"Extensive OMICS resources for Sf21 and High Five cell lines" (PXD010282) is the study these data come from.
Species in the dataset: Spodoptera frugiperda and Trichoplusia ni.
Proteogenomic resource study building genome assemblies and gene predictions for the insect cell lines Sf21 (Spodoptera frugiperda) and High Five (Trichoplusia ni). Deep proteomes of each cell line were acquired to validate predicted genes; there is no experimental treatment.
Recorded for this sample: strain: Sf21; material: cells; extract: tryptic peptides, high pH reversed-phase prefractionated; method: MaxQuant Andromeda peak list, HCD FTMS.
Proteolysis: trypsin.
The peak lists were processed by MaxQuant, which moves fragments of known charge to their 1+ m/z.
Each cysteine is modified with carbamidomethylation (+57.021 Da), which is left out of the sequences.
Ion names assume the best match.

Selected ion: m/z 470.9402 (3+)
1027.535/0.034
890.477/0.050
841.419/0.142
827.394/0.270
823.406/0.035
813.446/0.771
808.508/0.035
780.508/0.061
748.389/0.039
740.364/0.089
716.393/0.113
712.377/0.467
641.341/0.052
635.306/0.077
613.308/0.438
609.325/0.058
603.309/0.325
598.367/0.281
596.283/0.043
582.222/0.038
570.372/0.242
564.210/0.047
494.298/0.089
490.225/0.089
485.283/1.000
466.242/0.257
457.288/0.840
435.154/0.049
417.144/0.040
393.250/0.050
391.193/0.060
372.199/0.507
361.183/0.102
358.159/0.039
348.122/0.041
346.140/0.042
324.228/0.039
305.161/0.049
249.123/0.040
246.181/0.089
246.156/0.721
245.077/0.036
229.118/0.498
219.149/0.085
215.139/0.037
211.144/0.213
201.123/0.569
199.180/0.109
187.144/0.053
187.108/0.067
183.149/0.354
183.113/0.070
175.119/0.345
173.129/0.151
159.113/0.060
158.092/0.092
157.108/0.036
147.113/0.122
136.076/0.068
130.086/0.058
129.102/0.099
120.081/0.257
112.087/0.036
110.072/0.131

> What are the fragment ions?
175.119 is y1 +R | 246.156 is y2 +A | 361.183 is y3 +D | 490.225 is y4 +E | 603.309 is y5 +I | 716.393 is y6 +I | 813.446 is y7 +P | 372.199 is b3 +RTN | 485.283 is b4 +I | 598.367 is b5 +I | 808.508 is b7 +PI | 157.108 is y1-H2O | 158.092 is y1-NH3 | 457.288 is a4 | 570.372 is a5 | 780.508 is a7 | 324.228 is int IIP | 358.159 is int IED | 112.087 is immonium R-NH3

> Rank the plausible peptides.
{"RTNIIPIIEDAR": "99%"}

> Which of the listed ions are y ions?
y1, y2, y3, y4, y5, y6 and y7.